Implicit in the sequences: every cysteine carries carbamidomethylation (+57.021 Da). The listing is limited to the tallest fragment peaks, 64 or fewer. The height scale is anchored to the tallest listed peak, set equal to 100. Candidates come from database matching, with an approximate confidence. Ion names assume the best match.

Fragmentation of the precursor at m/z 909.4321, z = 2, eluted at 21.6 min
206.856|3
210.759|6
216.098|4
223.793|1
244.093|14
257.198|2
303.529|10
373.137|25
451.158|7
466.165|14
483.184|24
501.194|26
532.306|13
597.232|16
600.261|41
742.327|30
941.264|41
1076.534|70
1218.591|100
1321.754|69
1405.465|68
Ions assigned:
| m/z | ion |
|---|---|
| 532.306 | y(6) |
| 1076.534 | y(11) |
| 1218.591 | y(13) |
| 244.093 | b(2) |
| 373.137 | b(3) |
| 501.194 | b(4) |
| 600.261 | b(5) |
| 742.327 | b(7) |
| 483.184 | b(4)-H2O |
| 216.098 | a(2) |
Candidate peptides:
- (+27.99)-SQEQVAAEQSEAAAAATK (0.40)

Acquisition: The sample derives from Chlamydomonas reinhardtii. Sample conditions: material: cells, membrane-enriched pellet; treatment: UV-B; time: 16 h; medium: High Salt Medium. Protein digestion was performed with trypsin. Tandem mass spectra were obtained on Q Exactive HF.